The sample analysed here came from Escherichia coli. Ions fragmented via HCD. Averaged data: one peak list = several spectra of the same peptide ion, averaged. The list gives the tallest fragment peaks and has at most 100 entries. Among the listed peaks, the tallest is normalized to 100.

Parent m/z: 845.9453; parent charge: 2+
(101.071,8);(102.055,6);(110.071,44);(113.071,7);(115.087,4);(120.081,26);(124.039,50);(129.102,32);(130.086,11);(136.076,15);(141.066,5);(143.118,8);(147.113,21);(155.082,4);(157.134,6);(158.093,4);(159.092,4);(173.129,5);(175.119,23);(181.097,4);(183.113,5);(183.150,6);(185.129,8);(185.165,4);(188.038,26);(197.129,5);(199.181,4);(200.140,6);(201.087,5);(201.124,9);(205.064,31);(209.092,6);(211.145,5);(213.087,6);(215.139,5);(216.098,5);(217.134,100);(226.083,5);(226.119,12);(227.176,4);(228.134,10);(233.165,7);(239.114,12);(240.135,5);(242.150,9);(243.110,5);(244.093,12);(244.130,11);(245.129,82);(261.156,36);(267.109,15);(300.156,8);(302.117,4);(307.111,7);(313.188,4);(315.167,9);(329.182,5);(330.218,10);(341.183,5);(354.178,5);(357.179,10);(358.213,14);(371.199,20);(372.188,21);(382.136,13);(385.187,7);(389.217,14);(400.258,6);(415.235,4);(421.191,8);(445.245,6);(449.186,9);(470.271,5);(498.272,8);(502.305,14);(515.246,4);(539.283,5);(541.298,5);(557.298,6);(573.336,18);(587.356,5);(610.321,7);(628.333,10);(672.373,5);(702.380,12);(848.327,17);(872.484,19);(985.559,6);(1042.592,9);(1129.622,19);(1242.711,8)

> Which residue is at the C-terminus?
The residue is lysine (K).

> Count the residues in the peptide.
Residue count: 16.

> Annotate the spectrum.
{"147.11": "y1", "261.16": "y2", "389.22": "y3", "573.34": "y5", "702.38": "y6", "872.48": "y8", "1042.59": "y10", "1129.62": "y11", "1242.71": "y12", "205.06": "b2", "302.12": "b3", "449.19": "b4", "129.10": "y1-H2O", "130.09": "y1-NH3", "244.13": "y2-NH3", "371.20": "y3-H2O", "372.19": "y3-NH3", "141.07": "b2-CH4SO", "385.19": "b4-CH4SO", "498.27": "b5-CH4SO", "421.19": "a4", "228.13": "internal GIG", "300.16": "internal GIE", "313.19": "internal ALQ", "315.17": "internal SGIG", "358.21": "internal PFI", "445.25": "internal PFIS", "101.07": "Imm-Q", "102.06": "Imm-E", "120.08": "Imm-F"}

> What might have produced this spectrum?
{"GM(ox)PFISGIGIEALQNK": 0.99}

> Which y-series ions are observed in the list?
y1, y2, y3, y5, y6, y8, y10, y11 and y12.